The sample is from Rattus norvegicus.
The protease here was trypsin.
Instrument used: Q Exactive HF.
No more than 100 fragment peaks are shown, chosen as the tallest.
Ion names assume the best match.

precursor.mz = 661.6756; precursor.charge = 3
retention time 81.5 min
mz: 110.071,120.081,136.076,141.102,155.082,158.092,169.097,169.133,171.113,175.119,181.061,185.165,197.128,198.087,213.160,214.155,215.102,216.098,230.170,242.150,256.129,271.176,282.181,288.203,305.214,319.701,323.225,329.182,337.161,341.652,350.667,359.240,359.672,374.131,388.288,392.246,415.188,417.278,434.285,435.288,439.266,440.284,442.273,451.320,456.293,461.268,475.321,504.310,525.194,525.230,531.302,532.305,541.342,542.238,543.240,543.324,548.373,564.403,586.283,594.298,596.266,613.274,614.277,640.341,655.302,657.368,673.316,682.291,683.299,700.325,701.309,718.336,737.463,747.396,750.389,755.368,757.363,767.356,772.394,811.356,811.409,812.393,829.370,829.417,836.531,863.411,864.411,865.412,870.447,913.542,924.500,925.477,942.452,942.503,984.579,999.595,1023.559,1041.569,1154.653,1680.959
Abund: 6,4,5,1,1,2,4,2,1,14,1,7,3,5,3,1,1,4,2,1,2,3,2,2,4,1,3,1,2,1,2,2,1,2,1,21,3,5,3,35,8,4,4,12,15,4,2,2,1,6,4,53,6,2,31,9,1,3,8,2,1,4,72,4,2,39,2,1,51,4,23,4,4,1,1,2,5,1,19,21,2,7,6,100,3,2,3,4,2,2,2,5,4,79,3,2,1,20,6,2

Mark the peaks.
175.119: y1 +R | 288.203: y2 +L | 359.240: y3 +A | 456.293: y4 +P | 543.324: y5 +S | 657.368: y6 +N | 772.394: y7 +D | 829.417: y8 +G | 942.503: y9 +L | 1041.569: y10 +V | 1154.653: y11 +L | 392.246: b1 +[+304.2071]-S | 543.240: b2 +C[+47.9847] | 614.277: b3 +A | 701.309: b4 +S | 829.370: b5 +Q | 942.452: b6 +L | 158.092: y1-NH3 | 271.176: y2-NH3 | 439.266: y4-NH3 | 640.341: y6-NH3 | 755.368: y7-NH3 | 811.409: y8-H2O | 812.393: y8-NH3 | 925.477: y9-NH3 | 1023.559: y10-H2O | 525.230: b2-H2O | 596.266: b3-H2O | 683.299: b4-H2O | 811.356: b5-H2O | 586.283: a3 | 673.316: a4 | 141.102: int PA-CO | 169.097: int PA | 171.113: int LG | 185.165: int LV-CO | 198.087: int SQ-H2O | 213.160: int LV | 214.155: int QL-CO | 216.098: int SQ | 242.150: int QL | 256.129: int SPA | 282.181: int PAL | 329.182: int SQL | 374.131: int GDNS | 305.214: whole tag

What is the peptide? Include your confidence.
- [+304.2071]-SC[+47.9847]ASQLVLGDNSPALR	probable, 90%

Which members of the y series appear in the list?
y1, y2, y3, y4, y5, y6, y7, y8, y9, y10 and y11.